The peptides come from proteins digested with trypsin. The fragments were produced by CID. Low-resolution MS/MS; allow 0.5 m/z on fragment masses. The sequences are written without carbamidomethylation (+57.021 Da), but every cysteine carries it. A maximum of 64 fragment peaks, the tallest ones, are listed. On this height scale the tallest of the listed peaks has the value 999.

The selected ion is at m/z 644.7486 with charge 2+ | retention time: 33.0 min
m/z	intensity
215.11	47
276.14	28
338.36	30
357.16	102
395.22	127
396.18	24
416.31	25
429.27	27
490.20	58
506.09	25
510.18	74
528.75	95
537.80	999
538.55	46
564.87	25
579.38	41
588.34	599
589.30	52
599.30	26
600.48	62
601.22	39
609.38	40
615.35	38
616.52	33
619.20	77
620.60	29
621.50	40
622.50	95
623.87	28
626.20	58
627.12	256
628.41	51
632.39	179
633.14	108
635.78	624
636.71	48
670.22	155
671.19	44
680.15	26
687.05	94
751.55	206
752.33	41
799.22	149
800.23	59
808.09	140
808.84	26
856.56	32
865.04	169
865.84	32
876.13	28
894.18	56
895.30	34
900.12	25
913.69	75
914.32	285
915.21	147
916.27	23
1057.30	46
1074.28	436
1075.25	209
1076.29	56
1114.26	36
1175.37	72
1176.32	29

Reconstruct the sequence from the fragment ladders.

Precursor: m/z 644.7486; charge: 2+; neutral mass: 1287.483 Da.

y series, reading in from the C-terminus, initial value water plus a proton (19.018):
y ion 395.22: +376.20 = an unread stretch
y ion 510.18: +114.96 = D
y ion 670.22: +160.04 = C(+57.02)
y ion 799.22: +129.00 = E
y ion 914.32: +115.10 = D
y ion 1074.28: +159.96 = C(+57.02)
y ion 1175.37: +101.09 = T
Intact peptide (MH+) less the final y ion: 113.12 = L/I

b series read N-terminus first; origin at a proton (1.007):
b2 215.11: +214.10 = a gap, perhaps D + V, or L/I + T
b4 490.20: +275.09 = a gap, perhaps C(+57.02) + D, or F + K/Q, or K/Q + M(+15.99)
b5 619.20: +129.00 = E
b7 894.18: +274.98 = a gap, perhaps C(+57.02) + D, or F + K/Q, or K/Q + M(+15.99)
b9 1114.26: +220.08 = a gap, perhaps G + Y
End of the b ladder to MH+ - H2O: 156.22 = R

These singly charged ions give only part of the sequence: LTCDECD(220.08 Da)R. Leu and Ile weigh the same, so both are written L.

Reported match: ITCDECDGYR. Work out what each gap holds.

Gap 220.08 -> GY (220.085)
Whole peptide: calculated 1287.486 Da, measured 1287.483.

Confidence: 99%
Assignments: 215.11 (b2) | 357.16 (b3-H2O) | 395.22 (y3) | 396.18 (y3 M+1) | 490.20 (b4) | 510.18 (y4) | 528.75 (y8-H2O(2+)) | 537.80 (y8(2+)) | 588.34 (y9(2+)) | 601.22 (b5-H2O) | 619.20 (b5) | 635.78 (precursor-H2O(2+)) | 670.22 (y5) | 671.19 (y5 M+1) | 799.22 (y6) | 800.23 (y6 M+1) | 894.18 (b7) | 895.30 (b7 M+1) | 914.32 (y7) | 915.21 (y7 M+1) | 1057.30 (y8-NH3) | 1074.28 (y8) | 1075.25 (y8 M+1) | 1114.26 (b9) | 1175.37 (y9) | 1176.32 (y9 M+1)